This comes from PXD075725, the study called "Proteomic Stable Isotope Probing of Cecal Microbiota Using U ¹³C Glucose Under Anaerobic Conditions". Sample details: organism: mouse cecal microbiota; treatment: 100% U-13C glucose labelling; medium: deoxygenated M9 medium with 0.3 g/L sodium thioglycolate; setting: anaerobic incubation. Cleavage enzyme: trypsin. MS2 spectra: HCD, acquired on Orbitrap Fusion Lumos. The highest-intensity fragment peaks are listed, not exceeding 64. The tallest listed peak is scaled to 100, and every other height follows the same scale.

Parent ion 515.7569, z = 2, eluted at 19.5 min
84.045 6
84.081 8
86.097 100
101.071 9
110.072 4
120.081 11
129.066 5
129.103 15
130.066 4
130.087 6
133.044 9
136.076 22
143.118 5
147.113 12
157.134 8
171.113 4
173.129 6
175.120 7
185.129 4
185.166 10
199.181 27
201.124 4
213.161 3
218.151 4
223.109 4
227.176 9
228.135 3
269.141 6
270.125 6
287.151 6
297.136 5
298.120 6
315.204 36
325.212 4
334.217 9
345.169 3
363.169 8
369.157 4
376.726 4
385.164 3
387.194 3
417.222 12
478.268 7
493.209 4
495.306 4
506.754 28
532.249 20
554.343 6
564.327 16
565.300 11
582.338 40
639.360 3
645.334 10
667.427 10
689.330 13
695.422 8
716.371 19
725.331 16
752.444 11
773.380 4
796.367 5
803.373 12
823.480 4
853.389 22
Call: QWAIDNGAR
ID confidence: near certain, 99%
Formula: C44H67N15O14; Error: +0.1 ppm; Bonds covered: 5 of 8; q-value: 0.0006; Observed mass: 1029.499 Da; Residues the ladder does not order: Q1-W2, N6-A8
Peak identities: imm. L/I 86.097 | p-H2O++ 506.754 | y5+ 532.249 | y7+ 716.371 | y4+ 417.222 | y6+ 645.334 | a1+ 101.071 | y1+ 175.120 | a2+ 287.151 | imm. Q-NH3 84.045 | b2-NH3+ 298.120 | b2-H2O+ 297.136 | b3-NH3+ 369.157
Further peaks fit a co-eluting peptide: LRAPGSIGAC(cam)SYPAK/3 at m/z 516.60, with y1+ 147.113 | y2+ 218.151 | y3+ 315.204 | y4+ 478.268 | b5+ 495.306 | y5+ 565.300 | b6+ 582.338 | b7+ 695.422 | y6+ 725.331 | b8+ 752.444 | y7+ 796.367 | b9+ 823.480 | y8+ 853.389